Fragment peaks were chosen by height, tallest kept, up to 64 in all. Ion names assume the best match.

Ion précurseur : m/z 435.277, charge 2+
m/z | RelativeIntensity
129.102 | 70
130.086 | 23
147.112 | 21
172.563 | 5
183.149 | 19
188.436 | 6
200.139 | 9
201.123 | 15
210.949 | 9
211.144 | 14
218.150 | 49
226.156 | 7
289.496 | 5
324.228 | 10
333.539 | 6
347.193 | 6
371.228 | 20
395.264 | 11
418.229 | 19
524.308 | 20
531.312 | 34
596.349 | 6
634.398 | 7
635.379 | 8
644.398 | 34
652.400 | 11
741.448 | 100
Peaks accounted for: 147.11 y1 | 218.15 y2 | 347.19 y3 | 418.23 y4 | 531.31 y5 | 644.40 y6 | 741.45 y7 | 371.23 y7^2+ | 226.16 b2 | 652.40 b6 | 129.10 y1-H2O | 130.09 y1-NH3 | 200.14 y2-H2O | 201.12 y2-NH3 | 634.40 b6-H2O | 635.38 b6-NH3 | 183.15 int. PL-CO | 211.14 int. PL | 324.23 int. PLL | 395.26 int. PLLA | 524.31 int. PLLAE
Peptide call: KPLLAEAK - firm
Molecular formula: C40H72N10O11
Monoisotopic mass: 868.5382 Da
Intensity explained: 93%
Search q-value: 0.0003
Protein: Uncharacterized protein (GXM18_01345, A0ABX6J2D9)
Position in protein: 21-28
Species: Blautia producta
Residues the ladder does not order: none

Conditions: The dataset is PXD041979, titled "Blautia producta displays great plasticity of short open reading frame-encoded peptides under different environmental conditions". Sample source (organism): Blautia producta ATCC 27340 = DSM 2950. Cells were lysed by freeze-thaw in guanidine buffer. Large proteins were depleted by ACN precipitation with NaCl/TFA (acidic) or TEAB (basic). Samples were trypsin-digested for bottom-up C18 nanoLC-MS/MS (Q Exactive Plus, DDA HCD) or run intact by top-down C4 LC-FAIMS-MS/MS (Orbitrap Fusion Lumos). Experimental condition: strain: DSM 2950; genome: CP039126; material: cells; time: exponential phase; medium: YCFA; extract: low-molecular-weight fraction, basic depletion (ACN/TEAB). The proteins had been digested by trypsin. Which fragmentation method? HCD.